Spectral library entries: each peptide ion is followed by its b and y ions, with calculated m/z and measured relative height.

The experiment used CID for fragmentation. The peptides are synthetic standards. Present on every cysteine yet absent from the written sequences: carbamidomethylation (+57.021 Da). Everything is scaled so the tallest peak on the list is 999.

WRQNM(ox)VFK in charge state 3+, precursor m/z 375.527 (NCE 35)
147.113		139 [y1]
236.127		46 [b3^2]
270.646		93 [y4^2]
293.148		70 [b4^2]
294.181		395 [y2]
327.668		46 [y5^2]
343.188		465 [b2]
366.666		441 [b5^2]
391.697		93 [y6^2]
393.250		697 [y3]
416.200		116 [b6^2]
469.747		999 [y7^2]
471.246		70 [b3]
489.734		209 [b7^2]
540.285		116 [y4]
585.289		46 [b4]
654.328		23 [y5]

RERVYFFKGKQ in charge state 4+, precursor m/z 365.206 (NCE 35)
147.076		40 [y1]
221.630		40 [b3^2]
271.164		20 [b4^2]
275.171		10 [y2]
286.151		20 [b2]
332.193		150 [y3]
333.512		50 [b7^3]
339.524		10 [y8^3]
352.696		120 [b5^2]
376.210		10 [b8^3]
391.557		30 [y9^3]
395.217		20 [b9^3]
426.230		380 [b6^2]
437.916		999 [b10^3]
459.248		20 [y7^2]
460.288		110 [y4]
499.764		519 [b7^2]
508.782		50 [y8^2]
563.811		90 [b8^2]
592.322		20 [b9^2]

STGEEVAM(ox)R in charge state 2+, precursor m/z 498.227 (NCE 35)
175.119		158 [y1]
189.087		237 [b2]
311.155		26 [y5^2]
322.154		184 [y2]
375.151		237 [b4]
393.191		710 [y3]
404.187		368 [y7^2]
454.711		131 [y8^2]
492.260		210 [y4]
504.194		53 [b5]
603.262		237 [b6]
621.302		631 [y5]
674.299		53 [b7]
750.345		131 [y6]
807.367		999 [y7]
821.335		158 [b8]

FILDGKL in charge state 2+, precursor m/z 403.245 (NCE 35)
261.160		440 [b2]
317.218		50 [y3]
374.244		50 [b3]
432.245		100 [y4]
489.271		30 [b4]
545.329		999 [y5]
546.292		250 [b5]
658.413		10 [y6]
674.387		30 [b6]

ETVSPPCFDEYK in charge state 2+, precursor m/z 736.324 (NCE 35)
310.176		30 [y2]
330.166		20 [b3]
417.198		110 [b4]
439.219		20 [y3]
479.702		10 [y7^2]
528.229		999 [y8^2]
554.246		50 [y4]
571.745		270 [y9^2]
621.279		70 [y10^2]
701.314		40 [y5]
861.345		20 [y6]
918.403		20 [b8]
958.398		110 [y7]
1055.450		909 [y8]
1142.482		260 [y9]
1162.472		20 [b10]
1241.551		30 [y10]
1325.535		10 [b11]

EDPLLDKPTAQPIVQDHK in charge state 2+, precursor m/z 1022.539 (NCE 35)
455.214		10 [b4]
527.257		20 [y4]
568.298		30 [b5]
626.326		20 [y5]
681.380		80 [y12^2]
683.325		40 [b6]
739.410		20 [y6]
795.436		20 [y14^2]
836.462		180 [y7]
900.504		999 [y16^2]
949.486		100 [b17^2]
958.018		120 [y17^2]
964.521		60 [y8]
1035.558		10 [y9]
1080.557		10 [b10]
1208.616		50 [b11]
1233.659		300 [y11]
1361.754		120 [y12]
1418.753		20 [b13]
1476.781		50 [y13]
1517.821		30 [b14]
1645.880		10 [b15]
1760.906		130 [b16]

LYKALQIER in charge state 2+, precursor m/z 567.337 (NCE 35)
175.119		30 [y1]
277.155		50 [b2]
304.162		40 [y2]
405.250		50 [b3]
417.246		80 [y3]
429.264		999 [y7^2]
476.287		210 [b4]
510.795		300 [y8^2]
545.304		240 [y4]
589.371		80 [b5]
658.388		490 [y5]
717.429		40 [b6]
729.425		949 [y6]
830.513		30 [b7]
857.520		340 [y7]
959.556		50 [b8]
1020.584		10 [y8]

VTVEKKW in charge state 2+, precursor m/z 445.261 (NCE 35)
201.123		380 [b2]
205.097		420 [y1]
300.192		10 [b3]
333.192		320 [y2]
343.216		100 [b6^2]
345.203		440 [y5^2]
395.727		979 [y6^2]
429.234		260 [b4]
461.287		300 [y3]
557.329		140 [b5]
590.330		350 [y4]
685.424		410 [b6]
689.398		999 [y5]
790.446		180 [y6]

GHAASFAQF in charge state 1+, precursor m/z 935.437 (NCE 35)
294.145		20 [y2]
337.162		60 [b4]
365.182		10 [y3]
424.194		80 [b5]
571.262		310 [b6]
599.282		30 [y5]
642.299		529 [b7]
670.320		40 [y6]
741.357		110 [y7]
770.358		999 [b8]

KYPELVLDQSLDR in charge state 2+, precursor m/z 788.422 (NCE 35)
290.146		20 [y2]
292.166		110 [b2]
403.230		10 [y3]
473.254		10 [y8^2]
490.262		70 [y4]
518.261		20 [b4]
618.321		280 [y5]
631.345		50 [b5]
642.843		589 [y11^2]
724.375		699 [y12^2]
730.413		100 [b6]
733.348		260 [y6]
843.497		70 [b7]
846.432		440 [y7]
945.500		270 [y8]
958.524		210 [b8]
1058.584		210 [y9]
1086.583		30 [b9]
1187.627		70 [y10]
1284.679		999 [y11]
1286.699		40 [b11]
1401.726		70 [b12]
1447.743		80 [y12]

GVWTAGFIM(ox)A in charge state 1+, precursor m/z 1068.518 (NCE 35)
497.243		50 [y4]
515.261		30 [b5]
554.264		70 [y5]
572.283		30 [b6]
625.301		110 [y6]
719.351		300 [b7]
726.349		160 [y7]
832.435		719 [b8]
912.428		250 [y8]
979.471		999 [b9]
1011.497		10 [y9]

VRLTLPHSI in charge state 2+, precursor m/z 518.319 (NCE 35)
219.134		53 [y2]
340.726		53 [b6^2]
356.193		35 [y3]
409.256		596 [b7^2]
453.246		999 [y4]
470.309		18 [b4]
583.393		421 [b5]
680.445		88 [b6]
780.461		18 [y7]
817.504		123 [b7]